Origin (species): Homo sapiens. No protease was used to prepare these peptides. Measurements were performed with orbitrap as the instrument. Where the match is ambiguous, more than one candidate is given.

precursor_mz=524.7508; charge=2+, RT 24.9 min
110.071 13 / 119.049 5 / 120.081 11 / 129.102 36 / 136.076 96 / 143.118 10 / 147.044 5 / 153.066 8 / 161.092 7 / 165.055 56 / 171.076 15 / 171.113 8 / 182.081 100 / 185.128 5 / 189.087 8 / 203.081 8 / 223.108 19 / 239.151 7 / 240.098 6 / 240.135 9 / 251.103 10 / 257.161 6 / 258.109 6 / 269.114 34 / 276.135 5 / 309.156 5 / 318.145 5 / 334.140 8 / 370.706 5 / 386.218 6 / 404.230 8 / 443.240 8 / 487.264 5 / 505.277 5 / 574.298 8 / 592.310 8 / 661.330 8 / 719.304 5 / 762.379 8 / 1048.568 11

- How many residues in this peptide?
  9 amino acid residues.

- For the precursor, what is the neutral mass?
  1047.487 Da, i.e. (m/z − 1.00728) × 2.

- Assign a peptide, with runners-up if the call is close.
  KQFTSSTSY
How sure: 0.99

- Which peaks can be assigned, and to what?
  120.081 (Imm-F); 136.076 (Imm-Y); 161.092 (internal TS-CO); 171.076 (internal TS-H2O); 182.081 (y(1)); 189.087 (internal TS); 239.151 (b(2)-H2O); 240.135 (b(2)-NH3); 251.103 (y(2)-H2O); 257.161 (b(2)); 269.114 (y(2)); 276.135 (internal QF); 386.218 (b(3)-H2O); 404.230 (b(3)); 487.264 (b(4)-H2O); 505.277 (b(4)); 574.298 (b(5)-H2O); 592.310 (b(5)); 661.330 (b(6)-H2O); 762.379 (b(7)-H2O)

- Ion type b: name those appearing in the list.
  b2, b3, b4 and b5.

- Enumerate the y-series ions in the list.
  y1 and y2.

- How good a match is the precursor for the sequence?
  The calculated value is m/z 524.7509, and the resulting error is -0.2 ppm.

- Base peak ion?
  The annotation at m/z 182.081 is y(1), which stands for the last residue (Y), charge 1+.